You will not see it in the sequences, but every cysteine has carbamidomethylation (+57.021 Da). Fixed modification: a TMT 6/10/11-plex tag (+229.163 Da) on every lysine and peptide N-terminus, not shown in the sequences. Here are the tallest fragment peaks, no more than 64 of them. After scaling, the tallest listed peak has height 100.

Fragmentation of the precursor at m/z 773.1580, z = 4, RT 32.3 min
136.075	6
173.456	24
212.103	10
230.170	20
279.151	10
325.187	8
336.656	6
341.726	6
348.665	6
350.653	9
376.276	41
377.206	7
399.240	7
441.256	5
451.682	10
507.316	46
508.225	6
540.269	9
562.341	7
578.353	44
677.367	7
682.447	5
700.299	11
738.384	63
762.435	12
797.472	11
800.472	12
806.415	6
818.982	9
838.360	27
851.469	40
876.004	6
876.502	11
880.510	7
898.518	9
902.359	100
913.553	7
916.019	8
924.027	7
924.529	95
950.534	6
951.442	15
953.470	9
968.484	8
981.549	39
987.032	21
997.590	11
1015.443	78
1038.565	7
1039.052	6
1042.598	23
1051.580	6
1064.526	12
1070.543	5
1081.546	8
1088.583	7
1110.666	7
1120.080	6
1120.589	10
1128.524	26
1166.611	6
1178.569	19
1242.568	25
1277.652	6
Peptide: M(+15.99)YCSDLLNPNLKDTVICAMK
Assignment confidence: 0.99
Not ruled out: n/a
Elemental formula: C125[13C]12H228N29[15N]3O39S4
Mass error: -0.3 ppm
Share of listed intensity explained: 77%
Organism: Homo sapiens
Precursor neutral mass: 3088.603 Da
Marked peaks: 136.08 is imm(Y), 212.10 is int. NP, 230.17 is cleaved tag, 325.19 is int. LNP, 376.28 is y1, 377.21 is b1, 507.32 is y2, 540.27 is b2, 578.35 is y3, 682.45 is int. PNLK, 700.30 is b3, 738.38 is y4, 762.44 is y9²⁺, 797.47 is int. PNLKD, 818.98 is y10²⁺, 838.36 is b5-CH4SO, 851.47 is y5, 876.00 is y11²⁺, 876.50 is y11²⁺+i, 898.52 is int. PNLKDT, 902.36 is b5, 916.02 is y12-NH3²⁺, 924.53 is y12²⁺, 950.53 is y6, 951.44 is b6-CH4SO, 981.55 is y13²⁺, 1015.44 is b6, 1051.58 is y7, 1064.53 is b7-CH4SO, 1070.54 is b14²⁺, 1120.08 is b15²⁺, 1120.59 is b15²⁺+i, 1128.52 is b7, 1166.61 is y8, 1178.57 is b8-CH4SO, 1242.57 is b8

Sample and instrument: The sample comes from Homo sapiens. Sample details: material: sperm from semen; clinical group: normal. Proteins were subjected to digestion with trypsin. Instrument used: Orbitrap Fusion. Fragmentation used: HCD.